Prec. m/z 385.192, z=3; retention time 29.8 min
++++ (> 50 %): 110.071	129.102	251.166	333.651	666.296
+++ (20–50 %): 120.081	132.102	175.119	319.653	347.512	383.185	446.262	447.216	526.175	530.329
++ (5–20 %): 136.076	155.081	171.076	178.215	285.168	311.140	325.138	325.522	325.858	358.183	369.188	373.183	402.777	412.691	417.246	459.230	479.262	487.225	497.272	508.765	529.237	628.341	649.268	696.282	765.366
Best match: QRDEHVQEL (confidence 0.99)
Modifications: none; Chemical formula: C47H76N16O18; Protein's organism: Homo sapiens; Precursor neutral mass: 1152.554 Da
Fragment ions: 110.071 imm H, 333.651 b5²⁺, 666.296 b5, 447.216 b7²⁺, 383.185 b6²⁺, 132.102 y1, 765.366 b6, 325.138 b5-NH3²⁺, 529.237 b4, 285.168 b2, 649.268 b5-NH3

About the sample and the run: The specimen is from Homo sapiens. Sample conditions: extract: HLA-I bound peptides (immunoprecipitation). Was there a digestion step? No, the peptides were measured without protease treatment. Mass spectrometer: Orbitrap Fusion Lumos. Fragmentation method: HCD.